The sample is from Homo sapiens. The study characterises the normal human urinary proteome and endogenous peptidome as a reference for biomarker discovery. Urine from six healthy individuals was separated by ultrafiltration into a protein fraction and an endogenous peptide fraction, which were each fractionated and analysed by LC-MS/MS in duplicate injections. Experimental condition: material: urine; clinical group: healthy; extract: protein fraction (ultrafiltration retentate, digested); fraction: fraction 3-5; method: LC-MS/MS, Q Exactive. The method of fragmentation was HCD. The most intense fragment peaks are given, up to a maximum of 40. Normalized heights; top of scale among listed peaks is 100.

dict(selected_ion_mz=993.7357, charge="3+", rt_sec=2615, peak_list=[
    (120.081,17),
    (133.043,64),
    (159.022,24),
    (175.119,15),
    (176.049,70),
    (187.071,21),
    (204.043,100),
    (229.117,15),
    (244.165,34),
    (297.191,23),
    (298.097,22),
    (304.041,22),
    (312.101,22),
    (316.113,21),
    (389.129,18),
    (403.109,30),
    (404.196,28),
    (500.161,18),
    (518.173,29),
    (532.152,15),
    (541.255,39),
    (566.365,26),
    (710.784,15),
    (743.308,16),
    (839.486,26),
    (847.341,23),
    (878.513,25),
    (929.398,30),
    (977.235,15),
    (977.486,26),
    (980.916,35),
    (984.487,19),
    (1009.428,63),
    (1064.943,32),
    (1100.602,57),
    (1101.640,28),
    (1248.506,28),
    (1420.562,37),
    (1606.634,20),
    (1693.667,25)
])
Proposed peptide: [Carbamyl]-C[Carbamidomethyl]SDGEELQGPGLSWGDFGDWSDHC[Carbamidomethyl]PK
Confidence in the match: 90%
Calculated monoisotopic mass: 2978.1872 Da
Share of listed intensity explained: 63%
Protein: Vitelline membrane outer layer protein 1 homolog (VMO1, Q7Z5L0)
Position in protein: 146-171
Species: Homo sapiens
Measured neutral mass: 2978.185 Da
Interpreted peaks: imm(F) (120.08), imm(C(cam)) (133.04), a1 (176.05), int(GE) (187.07), b1 (204.04), y2 (244.17), int(HC[Carbamidomethyl]) (298.10), int(GEE) (316.11), int(SDGE) (389.13), y3 (404.20), y4 (541.26), y12 2+ (710.78), y6 (743.31), y14 2+ (847.34), y7 (929.40), y17 2+ (980.92), y18 2+ (1009.43), y19-NH3 2+ (1064.94), y10 (1248.51), y12 (1420.56), y13 (1606.63), y14 (1693.67)